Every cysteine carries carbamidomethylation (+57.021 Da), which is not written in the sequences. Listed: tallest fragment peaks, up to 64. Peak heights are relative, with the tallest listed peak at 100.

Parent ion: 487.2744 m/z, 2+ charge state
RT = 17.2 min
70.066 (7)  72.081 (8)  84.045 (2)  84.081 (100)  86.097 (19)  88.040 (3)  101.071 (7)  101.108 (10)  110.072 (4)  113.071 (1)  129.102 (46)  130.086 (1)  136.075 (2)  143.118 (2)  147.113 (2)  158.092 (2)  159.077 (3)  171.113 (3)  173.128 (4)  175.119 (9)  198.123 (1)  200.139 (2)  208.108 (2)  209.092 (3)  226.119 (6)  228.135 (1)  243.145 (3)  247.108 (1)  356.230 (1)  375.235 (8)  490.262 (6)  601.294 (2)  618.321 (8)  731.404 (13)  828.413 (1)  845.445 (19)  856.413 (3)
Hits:
  KNLQDSLR: 99%
Chemical formula: C40H72N14O14
Bonds covered: 6 of 7
Precursor neutral mass: 972.534 Da
Residues whose order the peaks leave open: S6-L7
Marked peaks:
70.066 (7) [?]  72.081 (8) [?]  84.045 (2) [immonium Q-NH3]  84.081 (100) [immonium K-NH3]  86.097 (19) [immonium L/I]  88.040 (3) [immonium D]  101.071 (7) [immonium Q]  101.108 (10) [a1]  110.072 (4) [?]  113.071 (1) [?]  129.102 (46) [?]  130.086 (1) [?]  136.075 (2) [?]  143.118 (2) [?]  147.113 (2) [?]  158.092 (2) [y1-NH3]  159.077 (3) [?]  171.113 (3) [?]  173.128 (4) [?]  175.119 (9) [y1]  198.123 (1) [?]  200.139 (2) [?]  208.108 (2) [?]  209.092 (3) [?]  226.119 (6) [b2-NH3]  228.135 (1) [?]  243.145 (3) [b2]  247.108 (1) [?]  356.230 (1) [b3]  375.235 (8) [y3]  490.262 (6) [y4]  601.294 (2) [y5-NH3]  618.321 (8) [y5]  731.404 (13) [y6]  828.413 (1) [?]  845.445 (19) [y7]  856.413 (3) [?]

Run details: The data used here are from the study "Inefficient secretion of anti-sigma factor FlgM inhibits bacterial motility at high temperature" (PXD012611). The specimen is from Escherichia coli. Sample conditions: run type: fraction series; material: cells; pool: peptides of all growth temperatures (37°C and 42°C); extract: high pH reversed-phase peptide fraction. Enzymatic digestion was performed using trypsin. The spectra were recorded on Q Exactive.